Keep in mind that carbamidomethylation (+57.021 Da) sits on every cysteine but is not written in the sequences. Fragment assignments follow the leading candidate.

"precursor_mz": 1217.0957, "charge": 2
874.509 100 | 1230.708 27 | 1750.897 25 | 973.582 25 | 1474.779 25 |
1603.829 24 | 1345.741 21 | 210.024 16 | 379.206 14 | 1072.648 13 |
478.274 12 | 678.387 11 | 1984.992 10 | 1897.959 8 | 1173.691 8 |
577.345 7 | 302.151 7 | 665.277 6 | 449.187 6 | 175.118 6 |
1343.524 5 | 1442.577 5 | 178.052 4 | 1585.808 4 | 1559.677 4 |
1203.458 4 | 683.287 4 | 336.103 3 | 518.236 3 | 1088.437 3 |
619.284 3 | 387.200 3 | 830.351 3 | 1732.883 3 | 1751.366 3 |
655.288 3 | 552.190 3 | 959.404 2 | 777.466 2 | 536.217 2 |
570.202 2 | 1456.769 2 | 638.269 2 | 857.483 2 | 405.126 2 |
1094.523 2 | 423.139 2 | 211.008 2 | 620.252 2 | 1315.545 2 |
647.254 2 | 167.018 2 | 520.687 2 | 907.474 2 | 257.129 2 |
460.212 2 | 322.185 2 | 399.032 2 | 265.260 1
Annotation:
874.509: y8
1230.708: y12
1750.897: y16
973.582: y9
1474.779: y14
1603.829: y15
1345.741: y13
379.206: y3
1072.648: y10
478.274: y4
678.387: y6
1984.992: y18
1897.959: y17
1173.691: y11
577.345: y5
302.151: b3
665.277: b6-H2O
449.187: b4
175.118: y1
1343.524: b12-H2O
1442.577: b13-H2O
1585.808: y15-H2O
1559.677: b14
1203.458: b10
683.287: b6
336.103: int(GMM[+15.9949])
1088.437: b9
619.284: b6-CH4SO
830.351: b7
1732.883: y16-H2O
655.288: a6
959.404: b8
777.466: y7
536.217: b5
1456.769: y14-H2O
857.483: y8-NH3
423.139: int(GMM[+15.9949]S)
322.185: y2
Leading candidate: LGMM[+15.9949]SFFEEDGTVVPVTVVGFR
Probability correct: 95%
PTMs: oxidation on M4
Chemical formula: C110H169N25O33S2
Mass error: +0.5 ppm
Backbone bonds with an ion: 19 of 21
Protein match: Large ribosomal subunit protein uL3c (RPL3A, Q9SKX4)
Position in protein: 63-84
Order taken from the database: L1-M3

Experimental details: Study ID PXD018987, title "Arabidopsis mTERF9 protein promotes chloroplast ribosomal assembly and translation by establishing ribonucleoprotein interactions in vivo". The sample under study is from Arabidopsis thaliana. The instrument in this experiment was Q Exactive.